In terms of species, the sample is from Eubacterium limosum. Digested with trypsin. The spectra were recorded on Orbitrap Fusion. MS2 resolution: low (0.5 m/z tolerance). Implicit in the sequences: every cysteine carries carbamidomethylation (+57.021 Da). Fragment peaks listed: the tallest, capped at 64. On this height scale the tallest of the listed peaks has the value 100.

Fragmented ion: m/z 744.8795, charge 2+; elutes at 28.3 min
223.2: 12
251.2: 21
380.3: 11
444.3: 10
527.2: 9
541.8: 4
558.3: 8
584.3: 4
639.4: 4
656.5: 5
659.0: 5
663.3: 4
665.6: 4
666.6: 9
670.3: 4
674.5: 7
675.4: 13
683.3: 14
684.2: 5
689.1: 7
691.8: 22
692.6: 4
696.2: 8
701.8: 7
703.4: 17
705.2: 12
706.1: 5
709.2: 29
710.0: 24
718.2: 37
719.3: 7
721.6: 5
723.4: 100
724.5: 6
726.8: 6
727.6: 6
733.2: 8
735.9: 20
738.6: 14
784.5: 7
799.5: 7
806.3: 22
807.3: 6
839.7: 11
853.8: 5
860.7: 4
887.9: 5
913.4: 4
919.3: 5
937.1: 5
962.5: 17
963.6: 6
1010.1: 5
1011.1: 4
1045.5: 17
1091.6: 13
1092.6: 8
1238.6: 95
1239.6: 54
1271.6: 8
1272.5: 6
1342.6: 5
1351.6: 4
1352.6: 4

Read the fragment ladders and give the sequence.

Precursor neutral mass is 1487.744 Da (m/z 744.8795, charge state 2+).

y series, C-terminal end first, starting from the mass of water plus a proton (19.018):
y 444.3: +425.3 = a stretch that the mass alone does not identify
y 558.3: +114.0 = N
y 806.3: +248.0 = a gap, perhaps F + T, or M(+15.99) + T
y 962.5: +156.2 = a gap, perhaps R, or G + V
y 1091.6: +129.1 = E
y 1238.6: +147.0 = F
y 1351.6: +113.0 = L/I
Remaining mass between the last y ion and MH+: 137.2 = H

b ions, from the N-terminus, starting at a proton (1.007):
b2 251.2: +250.2 = a gap, perhaps H + L/I, or S + Y
b4 527.2: +276.0 = a gap, perhaps E + F, or E + M(+15.99), or L/I + Y
b5 584.3: +57.1 = G
b6 683.3: +99.0 = V
b7 784.5: +101.2 = T
b9 1045.5: +261.0 = a gap, perhaps C(+57.02) + T, or F + N, or M(+15.99) + N
b11 1271.6: +226.1 = a gap, perhaps E + P, or L/I + L/I
b12 1342.6: +71.0 = A
Taking water and the last b ion from MH+ leaves 128.1 = K/Q

b 784.5 plus y 558.3 differs from the neutral mass plus two protons by 147.0 = F

Partial sequence: HLFEGVTFN<gap 226.1>A(K/Q). Mass does not tell L from I, so L stands for either.

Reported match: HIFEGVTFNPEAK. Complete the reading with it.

The gap of 226.1 is PE, calculated 226.095.
Total: 1487.741 Da calculated, 1487.744 Da from the precursor.

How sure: 99%
Assigned peaks: {"1238.6": "y11", "1239.6": "y11+i", "806.3": "y7", "251.2": "b2", "735.9": "precursor-H2O^2", "962.5": "y9", "1045.5": "b9", "683.3": "b6", "1091.6": "y10", "223.2": "a2", "380.3": "b3-H2O", "444.3": "y4", "527.2": "b4", "1092.6": "y10+i", "1271.6": "b11", "558.3": "y5", "784.5": "b7", "963.6": "y9+i", "1272.5": "b11+i", "807.3": "y7+i", "684.2": "b6+i", "1342.6": "b12", "584.3": "b5", "913.4": "b8-H2O", "1351.6": "y12"}